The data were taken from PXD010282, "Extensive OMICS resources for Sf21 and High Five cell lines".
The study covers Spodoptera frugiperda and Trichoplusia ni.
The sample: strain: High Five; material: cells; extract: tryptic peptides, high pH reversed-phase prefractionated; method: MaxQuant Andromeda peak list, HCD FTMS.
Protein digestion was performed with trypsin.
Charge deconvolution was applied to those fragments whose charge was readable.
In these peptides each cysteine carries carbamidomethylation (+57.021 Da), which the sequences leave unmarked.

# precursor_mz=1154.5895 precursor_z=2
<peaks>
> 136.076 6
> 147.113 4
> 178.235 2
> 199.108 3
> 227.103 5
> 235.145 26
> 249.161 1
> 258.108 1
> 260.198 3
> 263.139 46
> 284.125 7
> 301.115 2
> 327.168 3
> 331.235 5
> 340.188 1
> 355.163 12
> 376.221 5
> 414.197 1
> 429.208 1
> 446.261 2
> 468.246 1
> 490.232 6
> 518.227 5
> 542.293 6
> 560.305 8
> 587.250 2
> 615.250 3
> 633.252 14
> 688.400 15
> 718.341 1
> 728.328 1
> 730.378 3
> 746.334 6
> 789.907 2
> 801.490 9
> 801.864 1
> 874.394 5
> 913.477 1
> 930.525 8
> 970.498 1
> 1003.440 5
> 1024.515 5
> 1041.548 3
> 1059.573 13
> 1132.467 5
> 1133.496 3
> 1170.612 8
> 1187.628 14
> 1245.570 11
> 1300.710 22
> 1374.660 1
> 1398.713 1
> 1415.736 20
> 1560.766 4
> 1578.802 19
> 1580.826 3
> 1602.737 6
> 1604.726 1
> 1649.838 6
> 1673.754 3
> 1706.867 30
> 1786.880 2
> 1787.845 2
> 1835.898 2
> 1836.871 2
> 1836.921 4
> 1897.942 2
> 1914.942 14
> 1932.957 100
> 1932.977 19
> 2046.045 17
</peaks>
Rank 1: VYLPEGAYDLQEEIKNDAIK 99%
Modifications: none
Formula: C104H162N24O35
Theoretical neutral mass: 2307.1634 Da
Intensity explained: 81%
Backbone bonds with an ion: 18 of 19
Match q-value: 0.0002
From protein: Antichymotrypsin-2-like isoform X1 (LOC113492637, A0A7E5VCJ0)
Position in protein: 131-150
Taxon: Trichoplusia ni
Fragment annotation: imm(Y) = 136.076; y1 = 147.113; internal PE-CO = 199.108; internal PE = 227.103; a2 = 235.145; internal QE = 258.108; y2 = 260.198; b2 = 263.139; internal PEG = 284.125; internal NDA = 301.115; y3 = 331.235; internal LPE = 340.188; internal PEGA = 355.163; b3 = 376.221; internal NDAI = 414.197; internal KNDA = 429.208; y4 = 446.261; internal PEGAY = 518.227; y5-H2O = 542.293; y5 = 560.305; internal PEGAYD = 633.252; y6 = 688.400; b7 = 730.378; y13++ = 789.907; y7 = 801.490; y8 = 930.525; y9-H2O = 1041.548; y9 = 1059.573; y10-NH3 = 1170.612; y10 = 1187.628; y11 = 1300.710; y12-NH3 = 1398.713; y12 = 1415.736; y13 = 1578.802; y14 = 1649.838; y15 = 1706.867; y16 = 1835.898; y17-H2O = 1914.942; y17 = 1932.957; y18 = 2046.045